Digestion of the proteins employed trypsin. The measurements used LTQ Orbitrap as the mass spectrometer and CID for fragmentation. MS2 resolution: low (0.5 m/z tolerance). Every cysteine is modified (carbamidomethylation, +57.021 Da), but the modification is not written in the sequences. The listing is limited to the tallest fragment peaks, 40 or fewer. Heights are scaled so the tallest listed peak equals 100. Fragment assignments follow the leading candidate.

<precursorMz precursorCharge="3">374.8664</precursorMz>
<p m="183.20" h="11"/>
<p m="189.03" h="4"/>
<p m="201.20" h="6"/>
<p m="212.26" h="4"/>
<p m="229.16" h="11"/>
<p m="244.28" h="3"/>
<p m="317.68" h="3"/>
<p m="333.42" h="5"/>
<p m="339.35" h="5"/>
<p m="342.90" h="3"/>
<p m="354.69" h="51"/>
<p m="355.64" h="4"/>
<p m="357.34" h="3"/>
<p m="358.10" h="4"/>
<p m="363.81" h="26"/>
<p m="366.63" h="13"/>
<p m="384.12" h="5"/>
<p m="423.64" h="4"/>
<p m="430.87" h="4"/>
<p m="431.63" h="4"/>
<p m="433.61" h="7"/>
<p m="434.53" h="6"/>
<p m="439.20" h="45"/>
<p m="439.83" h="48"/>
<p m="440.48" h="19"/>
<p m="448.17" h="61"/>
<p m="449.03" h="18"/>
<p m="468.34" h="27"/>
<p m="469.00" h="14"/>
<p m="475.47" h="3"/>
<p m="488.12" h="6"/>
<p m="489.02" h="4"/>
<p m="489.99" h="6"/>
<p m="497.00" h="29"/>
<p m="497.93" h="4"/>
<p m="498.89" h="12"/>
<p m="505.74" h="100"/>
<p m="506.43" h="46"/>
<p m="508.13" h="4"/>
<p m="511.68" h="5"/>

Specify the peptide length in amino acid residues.
Residues: 9.

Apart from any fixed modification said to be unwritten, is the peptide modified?
Negative.

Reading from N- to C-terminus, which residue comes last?
Lysine (K).

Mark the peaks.
505.74 = y8²⁺ | 448.17 = y7²⁺ | 229.16 = b2 | 201.20 = a2

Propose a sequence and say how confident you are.
LDQTNEFKK
Estimated probability: 90%

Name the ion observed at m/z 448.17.
The m/z 448.17 peak is y7²⁺, meaning the last 7 residues (QTNEFKK), charge 2+.

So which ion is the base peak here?
m/z: 505.74 | Ion: y8²⁺ | Description: the last 8 residues (DQTNEFKK), charge 2+

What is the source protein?
Parvulin-like PPIase (GUK36_34060, A0A6P0DMK7, Rhizobium leguminosarum), residues 84 to 92.

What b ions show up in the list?
b2.